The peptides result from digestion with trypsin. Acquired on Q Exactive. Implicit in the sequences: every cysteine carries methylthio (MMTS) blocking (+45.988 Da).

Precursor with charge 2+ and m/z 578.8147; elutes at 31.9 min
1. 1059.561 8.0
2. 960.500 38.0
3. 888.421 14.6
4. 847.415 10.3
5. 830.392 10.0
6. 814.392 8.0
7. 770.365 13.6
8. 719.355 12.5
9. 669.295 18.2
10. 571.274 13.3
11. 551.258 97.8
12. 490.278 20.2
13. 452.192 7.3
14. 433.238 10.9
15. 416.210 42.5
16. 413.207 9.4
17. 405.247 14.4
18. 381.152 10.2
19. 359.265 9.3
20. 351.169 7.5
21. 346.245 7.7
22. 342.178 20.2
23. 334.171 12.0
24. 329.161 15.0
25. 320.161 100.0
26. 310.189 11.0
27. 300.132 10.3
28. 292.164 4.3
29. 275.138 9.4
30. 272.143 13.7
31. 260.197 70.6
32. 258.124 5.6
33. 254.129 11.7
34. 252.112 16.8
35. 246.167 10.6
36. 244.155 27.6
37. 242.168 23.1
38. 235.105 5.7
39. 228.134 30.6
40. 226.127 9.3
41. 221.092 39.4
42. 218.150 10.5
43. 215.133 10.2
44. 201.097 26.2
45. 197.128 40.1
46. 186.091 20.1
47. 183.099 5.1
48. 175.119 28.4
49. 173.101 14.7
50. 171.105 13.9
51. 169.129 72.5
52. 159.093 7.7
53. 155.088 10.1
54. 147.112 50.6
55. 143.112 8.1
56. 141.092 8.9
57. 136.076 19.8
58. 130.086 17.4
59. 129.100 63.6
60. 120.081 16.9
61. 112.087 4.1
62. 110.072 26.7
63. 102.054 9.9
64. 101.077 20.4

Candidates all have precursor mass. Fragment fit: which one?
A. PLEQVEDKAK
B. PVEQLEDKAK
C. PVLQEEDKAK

Option C. Series b and y, matched ions: 4 for A, 6 for B and 8 for C.

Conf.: 0.99
Ions assigned: 147.112 -> y(1) | 218.150 -> y(2) | 346.245 -> y(3) | 719.355 -> y(6) | 847.415 -> y(7) | 960.500 -> y(8) | 1059.561 -> y(9) | 197.128 -> b(2) | 130.086 -> y(1)-NH3 | 830.392 -> y(7)-NH3 | 102.054 -> imm(E)